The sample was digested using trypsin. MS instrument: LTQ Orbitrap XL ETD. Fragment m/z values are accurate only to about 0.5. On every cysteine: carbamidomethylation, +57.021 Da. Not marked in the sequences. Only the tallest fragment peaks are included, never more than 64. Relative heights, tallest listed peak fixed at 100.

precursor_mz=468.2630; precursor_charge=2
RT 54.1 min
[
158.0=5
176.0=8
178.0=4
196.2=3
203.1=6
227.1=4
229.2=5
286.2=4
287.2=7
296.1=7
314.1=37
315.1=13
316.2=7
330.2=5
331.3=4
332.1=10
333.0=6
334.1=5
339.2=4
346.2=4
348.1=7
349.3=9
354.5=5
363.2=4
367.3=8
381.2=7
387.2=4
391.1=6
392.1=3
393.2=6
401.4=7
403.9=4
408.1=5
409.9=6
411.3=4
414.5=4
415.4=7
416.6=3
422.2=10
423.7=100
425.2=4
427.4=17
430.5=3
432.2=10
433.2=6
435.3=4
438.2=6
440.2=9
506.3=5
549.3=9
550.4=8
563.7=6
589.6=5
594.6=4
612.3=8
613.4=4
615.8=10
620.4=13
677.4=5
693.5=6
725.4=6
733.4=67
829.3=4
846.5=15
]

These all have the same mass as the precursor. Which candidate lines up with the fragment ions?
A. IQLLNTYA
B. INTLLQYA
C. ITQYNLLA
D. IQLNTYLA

C.

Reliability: 0.95
Peak labels:
y2	203.1
b4	506.3
b5	620.4
b6	733.4
b7	846.5